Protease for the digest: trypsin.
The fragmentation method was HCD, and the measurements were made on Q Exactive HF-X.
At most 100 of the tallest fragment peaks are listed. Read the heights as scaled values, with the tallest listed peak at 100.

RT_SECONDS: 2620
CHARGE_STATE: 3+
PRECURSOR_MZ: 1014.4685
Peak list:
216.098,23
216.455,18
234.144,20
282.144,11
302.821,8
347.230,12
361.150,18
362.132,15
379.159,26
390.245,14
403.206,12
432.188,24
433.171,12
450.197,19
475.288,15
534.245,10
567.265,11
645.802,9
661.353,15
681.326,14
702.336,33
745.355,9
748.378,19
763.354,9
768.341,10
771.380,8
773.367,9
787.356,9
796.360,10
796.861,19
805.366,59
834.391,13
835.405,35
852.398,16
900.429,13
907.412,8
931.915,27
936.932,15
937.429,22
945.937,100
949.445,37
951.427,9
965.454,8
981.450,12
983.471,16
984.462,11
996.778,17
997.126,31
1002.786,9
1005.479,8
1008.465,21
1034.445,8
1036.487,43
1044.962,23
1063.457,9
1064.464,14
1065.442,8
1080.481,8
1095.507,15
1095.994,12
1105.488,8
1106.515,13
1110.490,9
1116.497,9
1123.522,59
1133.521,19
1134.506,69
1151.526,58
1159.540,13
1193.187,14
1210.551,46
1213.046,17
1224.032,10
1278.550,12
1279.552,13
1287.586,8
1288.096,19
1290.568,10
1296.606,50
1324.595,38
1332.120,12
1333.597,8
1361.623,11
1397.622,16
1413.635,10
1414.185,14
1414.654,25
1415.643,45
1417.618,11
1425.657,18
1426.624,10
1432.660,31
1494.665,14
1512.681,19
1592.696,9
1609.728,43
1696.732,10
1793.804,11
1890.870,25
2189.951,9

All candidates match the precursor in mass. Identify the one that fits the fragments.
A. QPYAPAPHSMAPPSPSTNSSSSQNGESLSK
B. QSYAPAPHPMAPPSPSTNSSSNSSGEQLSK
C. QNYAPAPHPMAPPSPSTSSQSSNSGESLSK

Best fit: B

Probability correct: 99%
Fragment annotation:
- b2, 216.10
- y2, 234.14
- internal PPS, 282.14
- y3, 347.23
- b3-H2O, 361.15
- b3-NH3, 362.13
- b3, 379.16
- internal PAPH, 403.21
- b4-H2O, 432.19
- b4-NH3, 433.17
- b4, 450.20
- y4, 475.29
- internal PHPMA, 534.25
- b11-H2O++, 567.27
- y6, 661.35
- y7, 748.38
- y16-H2O++, 796.36
- y16-NH3++, 796.86
- y16++, 805.37
- b8-H2O, 834.39
- y8, 835.41
- b8, 852.40
- b18-H2O++, 907.41
- y19-H2O++, 936.93
- y19-NH3++, 937.43
- y19++, 945.94
- b9, 949.45
- b19-NH3++, 951.43
- y20++, 981.45
- prec-H2O+++, 1008.47
- y10, 1036.49
- b10-NH3, 1063.46
- b10, 1080.48
- y22++, 1095.51
- y11, 1123.52
- b11-H2O, 1133.52
- b11-NH3, 1134.51
- b11, 1151.53
- y12, 1210.55
- y26-H2O++, 1287.59
- y26-NH3++, 1288.10
- y26++, 1296.61
- y13, 1324.60
- y27++, 1332.12
- y28++, 1413.64
- b14-H2O, 1414.65
- b14-NH3, 1415.64
- y14, 1425.66
- b14, 1432.66
- y15-H2O, 1494.67
- y15, 1512.68
- y16-NH3, 1592.70
- y16, 1609.73
- y17, 1696.73
- y18, 1793.80
- y19, 1890.87
- b22-NH3, 2189.95